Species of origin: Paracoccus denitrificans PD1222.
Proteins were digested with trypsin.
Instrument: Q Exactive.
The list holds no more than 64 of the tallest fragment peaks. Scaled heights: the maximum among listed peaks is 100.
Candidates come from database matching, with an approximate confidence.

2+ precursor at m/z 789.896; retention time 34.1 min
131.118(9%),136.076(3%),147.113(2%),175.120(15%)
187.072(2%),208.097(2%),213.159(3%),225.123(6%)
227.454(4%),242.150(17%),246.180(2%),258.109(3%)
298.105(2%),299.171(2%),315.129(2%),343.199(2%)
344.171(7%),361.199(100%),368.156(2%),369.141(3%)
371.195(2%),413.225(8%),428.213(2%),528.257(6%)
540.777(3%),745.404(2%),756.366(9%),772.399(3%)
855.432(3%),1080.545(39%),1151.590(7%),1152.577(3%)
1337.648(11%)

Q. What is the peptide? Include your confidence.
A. LQGEAPGAVLDDHTR - very high, 99%

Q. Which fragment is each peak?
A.
y1 +R: 175.120
y3 +HT: 413.225
y4 +D: 528.257
y6 +LD: 756.366
y7 +V: 855.432
y10 +PGA: 1080.545
y10++: 540.777
y11 +A: 1151.590
y13 +GE: 1337.648
b2 +LQ: 242.150
b3 +G: 299.171
b4 +E: 428.213
b2-NH3: 225.123
internal GE: 187.072
internal VL: 213.159
internal GEA: 258.109
internal QGE: 315.129